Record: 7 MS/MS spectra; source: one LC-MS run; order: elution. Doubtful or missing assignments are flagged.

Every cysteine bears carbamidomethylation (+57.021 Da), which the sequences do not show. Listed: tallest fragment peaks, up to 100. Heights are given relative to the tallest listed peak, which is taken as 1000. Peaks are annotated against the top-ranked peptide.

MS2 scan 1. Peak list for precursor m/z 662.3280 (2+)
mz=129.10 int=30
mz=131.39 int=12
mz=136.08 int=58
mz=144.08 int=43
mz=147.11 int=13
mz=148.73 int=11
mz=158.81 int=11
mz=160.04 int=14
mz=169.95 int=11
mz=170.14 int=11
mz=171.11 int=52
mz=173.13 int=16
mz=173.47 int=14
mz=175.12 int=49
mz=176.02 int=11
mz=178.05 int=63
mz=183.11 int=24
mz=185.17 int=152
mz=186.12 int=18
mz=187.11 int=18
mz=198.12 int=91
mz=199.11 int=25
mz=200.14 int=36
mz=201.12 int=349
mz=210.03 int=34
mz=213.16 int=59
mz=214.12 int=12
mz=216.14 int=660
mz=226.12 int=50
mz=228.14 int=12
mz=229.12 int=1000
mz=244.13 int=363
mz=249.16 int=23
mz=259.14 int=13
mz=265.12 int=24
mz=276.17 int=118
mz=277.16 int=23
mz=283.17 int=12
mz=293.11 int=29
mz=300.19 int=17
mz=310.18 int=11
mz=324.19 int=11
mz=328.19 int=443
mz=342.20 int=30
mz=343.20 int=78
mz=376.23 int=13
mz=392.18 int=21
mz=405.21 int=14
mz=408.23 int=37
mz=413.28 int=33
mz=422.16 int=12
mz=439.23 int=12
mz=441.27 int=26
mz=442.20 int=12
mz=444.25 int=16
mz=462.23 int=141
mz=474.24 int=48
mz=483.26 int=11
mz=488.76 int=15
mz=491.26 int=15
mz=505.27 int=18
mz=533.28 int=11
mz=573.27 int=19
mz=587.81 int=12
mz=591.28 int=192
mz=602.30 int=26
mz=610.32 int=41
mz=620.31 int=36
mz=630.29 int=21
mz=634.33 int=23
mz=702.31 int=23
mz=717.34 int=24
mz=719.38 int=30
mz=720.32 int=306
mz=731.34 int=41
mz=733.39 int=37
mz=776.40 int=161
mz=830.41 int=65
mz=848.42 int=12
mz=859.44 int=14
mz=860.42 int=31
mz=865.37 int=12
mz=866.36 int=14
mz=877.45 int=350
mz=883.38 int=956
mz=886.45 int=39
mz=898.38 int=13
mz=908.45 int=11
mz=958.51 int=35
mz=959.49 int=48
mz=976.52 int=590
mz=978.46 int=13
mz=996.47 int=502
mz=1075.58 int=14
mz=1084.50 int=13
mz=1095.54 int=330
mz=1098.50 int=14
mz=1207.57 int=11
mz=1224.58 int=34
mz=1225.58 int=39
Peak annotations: none made
Assignment: unidentified

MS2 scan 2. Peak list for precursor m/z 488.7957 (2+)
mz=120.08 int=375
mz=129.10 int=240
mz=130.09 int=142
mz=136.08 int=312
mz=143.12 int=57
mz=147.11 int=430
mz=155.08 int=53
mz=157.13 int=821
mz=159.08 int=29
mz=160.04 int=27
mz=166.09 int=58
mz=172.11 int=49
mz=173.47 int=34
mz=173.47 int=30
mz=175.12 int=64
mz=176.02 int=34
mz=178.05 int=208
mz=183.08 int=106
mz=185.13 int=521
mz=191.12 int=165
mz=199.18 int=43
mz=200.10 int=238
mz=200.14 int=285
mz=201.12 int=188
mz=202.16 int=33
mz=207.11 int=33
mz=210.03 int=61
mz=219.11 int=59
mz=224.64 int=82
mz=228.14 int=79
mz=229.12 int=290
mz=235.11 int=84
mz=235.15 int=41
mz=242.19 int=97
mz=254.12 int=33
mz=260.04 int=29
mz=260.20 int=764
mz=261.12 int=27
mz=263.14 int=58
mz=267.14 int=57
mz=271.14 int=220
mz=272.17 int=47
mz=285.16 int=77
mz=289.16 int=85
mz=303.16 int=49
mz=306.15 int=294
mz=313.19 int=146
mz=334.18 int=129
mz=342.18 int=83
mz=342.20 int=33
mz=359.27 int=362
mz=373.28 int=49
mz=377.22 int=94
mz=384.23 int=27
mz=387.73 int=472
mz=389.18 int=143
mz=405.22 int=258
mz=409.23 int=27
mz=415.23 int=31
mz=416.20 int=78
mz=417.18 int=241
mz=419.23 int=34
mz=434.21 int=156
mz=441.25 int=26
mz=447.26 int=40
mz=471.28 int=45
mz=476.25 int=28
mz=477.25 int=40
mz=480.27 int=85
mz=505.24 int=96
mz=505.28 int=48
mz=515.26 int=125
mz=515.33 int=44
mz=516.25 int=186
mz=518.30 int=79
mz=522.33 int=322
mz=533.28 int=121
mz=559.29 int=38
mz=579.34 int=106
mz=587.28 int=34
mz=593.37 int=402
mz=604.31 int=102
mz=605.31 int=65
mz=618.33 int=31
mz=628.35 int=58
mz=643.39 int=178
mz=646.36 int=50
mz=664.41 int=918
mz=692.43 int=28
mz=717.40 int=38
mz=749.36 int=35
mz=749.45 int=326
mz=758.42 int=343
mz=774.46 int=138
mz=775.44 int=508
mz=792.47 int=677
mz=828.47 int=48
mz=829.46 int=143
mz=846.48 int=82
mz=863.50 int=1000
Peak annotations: 129.10: y1-H2O; 130.09: y1-NH3; 136.08: imm. Y; 147.11: y1; 242.19: y2-H2O; 260.20: y2; 342.18: b3; 359.27: y3; 522.33: y4; 618.33: b5; 717.40: b6
Assignment: NNILYVLK
Confidence: 0.60

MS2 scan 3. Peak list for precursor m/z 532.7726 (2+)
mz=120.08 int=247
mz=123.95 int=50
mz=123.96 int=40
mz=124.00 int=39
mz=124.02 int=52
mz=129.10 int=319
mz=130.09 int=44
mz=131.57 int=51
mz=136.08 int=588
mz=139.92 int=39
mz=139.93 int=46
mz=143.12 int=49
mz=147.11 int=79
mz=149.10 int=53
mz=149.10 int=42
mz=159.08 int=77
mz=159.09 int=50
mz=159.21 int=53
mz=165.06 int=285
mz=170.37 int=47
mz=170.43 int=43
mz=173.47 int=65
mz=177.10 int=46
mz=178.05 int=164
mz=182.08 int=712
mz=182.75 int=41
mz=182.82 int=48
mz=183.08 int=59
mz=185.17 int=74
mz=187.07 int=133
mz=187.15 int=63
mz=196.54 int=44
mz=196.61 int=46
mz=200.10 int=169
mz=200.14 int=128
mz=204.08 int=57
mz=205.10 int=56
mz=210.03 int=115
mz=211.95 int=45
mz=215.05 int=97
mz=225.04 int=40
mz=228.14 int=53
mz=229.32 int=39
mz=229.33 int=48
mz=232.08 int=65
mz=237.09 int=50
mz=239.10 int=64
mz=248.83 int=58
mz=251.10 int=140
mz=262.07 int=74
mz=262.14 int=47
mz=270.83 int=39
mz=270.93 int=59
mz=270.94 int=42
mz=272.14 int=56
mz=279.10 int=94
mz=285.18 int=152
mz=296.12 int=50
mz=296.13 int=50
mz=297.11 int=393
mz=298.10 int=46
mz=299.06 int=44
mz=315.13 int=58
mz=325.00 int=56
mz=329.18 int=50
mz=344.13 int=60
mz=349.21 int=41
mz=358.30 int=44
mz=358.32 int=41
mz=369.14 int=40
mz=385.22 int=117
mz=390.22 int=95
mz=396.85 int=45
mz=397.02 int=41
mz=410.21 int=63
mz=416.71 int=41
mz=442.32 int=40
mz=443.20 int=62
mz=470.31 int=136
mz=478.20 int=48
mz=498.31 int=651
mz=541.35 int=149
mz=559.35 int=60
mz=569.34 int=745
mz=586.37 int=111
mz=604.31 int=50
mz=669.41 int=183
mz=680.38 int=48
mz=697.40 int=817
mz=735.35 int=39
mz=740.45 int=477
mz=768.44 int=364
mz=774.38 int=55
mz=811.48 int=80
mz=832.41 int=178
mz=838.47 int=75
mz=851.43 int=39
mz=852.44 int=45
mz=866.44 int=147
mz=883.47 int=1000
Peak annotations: none made
Assignment: unidentified

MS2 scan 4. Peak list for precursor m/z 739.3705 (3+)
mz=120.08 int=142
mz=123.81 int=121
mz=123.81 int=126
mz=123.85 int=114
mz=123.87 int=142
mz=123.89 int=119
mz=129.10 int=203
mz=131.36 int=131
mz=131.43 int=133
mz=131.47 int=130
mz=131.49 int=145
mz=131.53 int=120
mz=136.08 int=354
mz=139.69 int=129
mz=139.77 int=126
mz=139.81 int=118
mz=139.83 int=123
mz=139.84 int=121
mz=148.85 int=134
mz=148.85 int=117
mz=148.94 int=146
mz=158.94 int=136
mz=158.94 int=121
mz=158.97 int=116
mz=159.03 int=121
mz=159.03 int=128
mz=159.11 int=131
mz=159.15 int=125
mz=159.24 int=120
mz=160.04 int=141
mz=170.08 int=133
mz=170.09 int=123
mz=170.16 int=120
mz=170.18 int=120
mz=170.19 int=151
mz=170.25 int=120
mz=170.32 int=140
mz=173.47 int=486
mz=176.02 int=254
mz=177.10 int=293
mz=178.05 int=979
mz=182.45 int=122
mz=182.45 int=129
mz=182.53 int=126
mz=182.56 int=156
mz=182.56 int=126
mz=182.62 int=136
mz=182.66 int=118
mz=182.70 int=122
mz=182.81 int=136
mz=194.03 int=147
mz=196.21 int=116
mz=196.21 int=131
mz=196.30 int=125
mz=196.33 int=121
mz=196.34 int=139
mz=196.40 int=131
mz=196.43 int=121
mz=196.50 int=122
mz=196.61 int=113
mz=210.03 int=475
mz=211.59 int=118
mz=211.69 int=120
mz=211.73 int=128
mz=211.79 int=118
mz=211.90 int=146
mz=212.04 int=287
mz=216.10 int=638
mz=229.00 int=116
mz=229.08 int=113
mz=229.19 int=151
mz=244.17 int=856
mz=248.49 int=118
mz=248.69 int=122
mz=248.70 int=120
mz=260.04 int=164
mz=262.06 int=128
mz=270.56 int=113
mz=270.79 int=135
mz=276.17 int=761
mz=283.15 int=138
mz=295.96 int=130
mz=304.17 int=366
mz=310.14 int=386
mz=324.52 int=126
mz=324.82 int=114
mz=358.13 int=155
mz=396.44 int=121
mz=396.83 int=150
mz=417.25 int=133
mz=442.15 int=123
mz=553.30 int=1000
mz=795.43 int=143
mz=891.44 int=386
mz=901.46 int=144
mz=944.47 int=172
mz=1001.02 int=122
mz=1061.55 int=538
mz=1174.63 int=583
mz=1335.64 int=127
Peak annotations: 129.10: y1-H2O; 136.08: imm. Y; 216.10: b2; 244.17: y2; 553.30: y5; 795.43: y7; 944.47: y16 2+; 1001.02: y17 2+
Assignment: TNLSEDEIDKYIEIPPDPK
Confidence: 0.65

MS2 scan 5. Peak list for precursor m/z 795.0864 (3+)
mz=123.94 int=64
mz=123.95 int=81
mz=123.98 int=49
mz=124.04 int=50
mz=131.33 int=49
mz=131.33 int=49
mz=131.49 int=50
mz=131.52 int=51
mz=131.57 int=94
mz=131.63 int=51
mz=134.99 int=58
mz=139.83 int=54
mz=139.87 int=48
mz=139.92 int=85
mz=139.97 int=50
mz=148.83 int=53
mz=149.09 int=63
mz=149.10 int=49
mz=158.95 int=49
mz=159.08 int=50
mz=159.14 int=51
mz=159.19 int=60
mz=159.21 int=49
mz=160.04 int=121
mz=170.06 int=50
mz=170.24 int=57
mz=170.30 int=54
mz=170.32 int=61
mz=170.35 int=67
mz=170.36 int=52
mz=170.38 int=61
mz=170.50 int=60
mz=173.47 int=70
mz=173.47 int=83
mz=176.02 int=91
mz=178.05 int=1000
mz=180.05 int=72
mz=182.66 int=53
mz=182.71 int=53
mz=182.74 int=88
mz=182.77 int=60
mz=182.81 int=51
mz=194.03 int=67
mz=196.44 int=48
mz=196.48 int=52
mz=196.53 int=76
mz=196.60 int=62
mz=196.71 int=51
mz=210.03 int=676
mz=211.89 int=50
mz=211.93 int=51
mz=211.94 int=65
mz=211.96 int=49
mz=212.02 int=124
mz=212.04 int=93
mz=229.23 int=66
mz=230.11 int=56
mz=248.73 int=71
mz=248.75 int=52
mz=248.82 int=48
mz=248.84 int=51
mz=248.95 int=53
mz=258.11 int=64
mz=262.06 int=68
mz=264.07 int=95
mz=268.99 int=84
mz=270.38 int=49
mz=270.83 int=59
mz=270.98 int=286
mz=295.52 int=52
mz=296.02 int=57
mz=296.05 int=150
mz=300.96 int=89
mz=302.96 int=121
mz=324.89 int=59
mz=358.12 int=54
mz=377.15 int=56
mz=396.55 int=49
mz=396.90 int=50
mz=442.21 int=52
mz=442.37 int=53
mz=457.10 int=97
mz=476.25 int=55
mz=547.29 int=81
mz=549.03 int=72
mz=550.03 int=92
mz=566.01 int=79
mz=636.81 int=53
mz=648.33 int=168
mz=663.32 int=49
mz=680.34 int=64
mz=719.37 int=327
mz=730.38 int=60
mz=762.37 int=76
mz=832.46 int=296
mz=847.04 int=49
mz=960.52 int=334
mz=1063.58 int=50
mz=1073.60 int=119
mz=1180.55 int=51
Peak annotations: 230.11: a2; 258.11: b2; 476.25: y4; 547.29: y5; 648.33: y6; 719.37: y7; 832.46: y8; 960.52: y9; 1063.58: y20 2+; 1073.60: y10; 1180.55: b11-NH3
Assignment: QEGPLDEKTAQLIQLATAATER
Confidence: 0.90
Precursor error: -0.7 ppm | Protein's organism: Kuenenia stuttgartiensis | Residues whose order the peaks leave open: Q1-E2, G3-L12, A19-R22

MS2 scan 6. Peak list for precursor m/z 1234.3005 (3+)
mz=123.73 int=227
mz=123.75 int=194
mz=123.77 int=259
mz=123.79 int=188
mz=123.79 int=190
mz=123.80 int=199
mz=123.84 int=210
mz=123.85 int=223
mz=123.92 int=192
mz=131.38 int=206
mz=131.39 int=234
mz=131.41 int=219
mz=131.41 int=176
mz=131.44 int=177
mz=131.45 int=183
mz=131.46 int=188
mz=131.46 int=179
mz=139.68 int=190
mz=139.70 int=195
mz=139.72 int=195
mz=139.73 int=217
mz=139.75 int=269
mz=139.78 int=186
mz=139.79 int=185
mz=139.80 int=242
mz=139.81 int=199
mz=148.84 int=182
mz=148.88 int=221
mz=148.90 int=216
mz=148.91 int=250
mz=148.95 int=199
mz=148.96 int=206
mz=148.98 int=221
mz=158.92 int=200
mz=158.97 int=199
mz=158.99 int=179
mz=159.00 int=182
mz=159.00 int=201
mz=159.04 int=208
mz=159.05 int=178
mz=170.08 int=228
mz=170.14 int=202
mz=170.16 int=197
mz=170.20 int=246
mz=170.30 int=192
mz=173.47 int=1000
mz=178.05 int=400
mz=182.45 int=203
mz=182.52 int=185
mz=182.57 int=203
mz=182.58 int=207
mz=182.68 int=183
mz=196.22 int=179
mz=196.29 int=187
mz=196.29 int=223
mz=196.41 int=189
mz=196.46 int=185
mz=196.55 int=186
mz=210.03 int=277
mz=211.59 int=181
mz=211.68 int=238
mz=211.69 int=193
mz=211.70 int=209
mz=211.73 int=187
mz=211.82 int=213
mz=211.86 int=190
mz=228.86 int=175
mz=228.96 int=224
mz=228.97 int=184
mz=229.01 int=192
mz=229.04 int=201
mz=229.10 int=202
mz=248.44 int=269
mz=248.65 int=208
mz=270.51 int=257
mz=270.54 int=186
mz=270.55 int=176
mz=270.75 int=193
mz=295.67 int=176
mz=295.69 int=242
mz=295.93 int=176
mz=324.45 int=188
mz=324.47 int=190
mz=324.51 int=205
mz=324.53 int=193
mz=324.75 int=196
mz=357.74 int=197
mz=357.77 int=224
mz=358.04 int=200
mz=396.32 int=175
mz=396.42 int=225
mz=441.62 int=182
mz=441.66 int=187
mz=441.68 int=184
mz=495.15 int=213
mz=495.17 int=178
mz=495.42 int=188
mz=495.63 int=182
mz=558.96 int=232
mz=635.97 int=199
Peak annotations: none made
Assignment: no reliable match

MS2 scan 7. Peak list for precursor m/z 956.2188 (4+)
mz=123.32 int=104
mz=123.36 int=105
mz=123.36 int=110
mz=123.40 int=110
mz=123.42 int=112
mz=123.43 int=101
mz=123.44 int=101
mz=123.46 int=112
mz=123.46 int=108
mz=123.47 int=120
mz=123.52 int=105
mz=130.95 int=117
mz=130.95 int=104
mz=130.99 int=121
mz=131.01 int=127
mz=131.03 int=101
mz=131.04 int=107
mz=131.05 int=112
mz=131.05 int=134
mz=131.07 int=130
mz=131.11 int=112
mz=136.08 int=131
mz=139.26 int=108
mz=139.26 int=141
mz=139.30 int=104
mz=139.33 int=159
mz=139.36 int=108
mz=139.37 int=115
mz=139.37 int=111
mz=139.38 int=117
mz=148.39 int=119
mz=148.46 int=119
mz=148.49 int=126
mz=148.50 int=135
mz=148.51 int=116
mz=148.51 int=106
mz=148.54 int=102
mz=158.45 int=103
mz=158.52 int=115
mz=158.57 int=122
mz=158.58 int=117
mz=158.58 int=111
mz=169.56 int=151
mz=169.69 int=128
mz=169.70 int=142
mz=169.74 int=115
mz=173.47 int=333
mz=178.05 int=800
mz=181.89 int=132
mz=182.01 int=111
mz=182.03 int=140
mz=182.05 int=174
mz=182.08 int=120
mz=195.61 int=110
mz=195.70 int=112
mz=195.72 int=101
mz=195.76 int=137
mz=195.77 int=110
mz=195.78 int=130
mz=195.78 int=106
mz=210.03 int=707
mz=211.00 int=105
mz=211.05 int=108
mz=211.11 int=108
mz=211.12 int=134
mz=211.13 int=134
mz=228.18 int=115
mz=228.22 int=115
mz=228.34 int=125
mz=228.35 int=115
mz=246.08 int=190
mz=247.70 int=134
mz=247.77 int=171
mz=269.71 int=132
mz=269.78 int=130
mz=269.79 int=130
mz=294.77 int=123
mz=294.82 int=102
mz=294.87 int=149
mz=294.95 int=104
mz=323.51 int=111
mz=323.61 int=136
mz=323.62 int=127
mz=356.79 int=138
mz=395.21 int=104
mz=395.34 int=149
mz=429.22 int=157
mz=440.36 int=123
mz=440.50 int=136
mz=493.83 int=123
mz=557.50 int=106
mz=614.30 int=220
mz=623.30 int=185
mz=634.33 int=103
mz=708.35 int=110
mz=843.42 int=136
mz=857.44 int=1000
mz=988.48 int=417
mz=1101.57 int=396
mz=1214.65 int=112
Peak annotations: 136.08: imm. Y; 429.22: y8 2+; 857.44: y8; 988.48: y9; 1101.57: y10; 1214.65: y11
Assignment: IVGCATTGNLGNSVAAQAAQACLESYIIMPADLEQGK
Confidence: 0.60

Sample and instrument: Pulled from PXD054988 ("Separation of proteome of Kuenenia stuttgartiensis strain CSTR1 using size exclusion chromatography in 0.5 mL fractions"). This one is from Candidatus Kuenenia stuttgartensis. French press lysis, SEC (Superdex 200, 100 mM ammonium bicarbonate), GAPDH internal standard, DTT/IAA, trypsin digestion, C18 desalting, nano-LC-MS/MS on Orbitrap Fusion, 60 min gradient. Sample conditions: run type: fraction series; strain: CSTR1; material: cell extract; extract: size exclusion fraction F17 (0.5 mL); fraction: F17. Proteins were subjected to digestion with trypsin. Fragmentation was carried out by HCD, with Orbitrap Fusion as the instrument.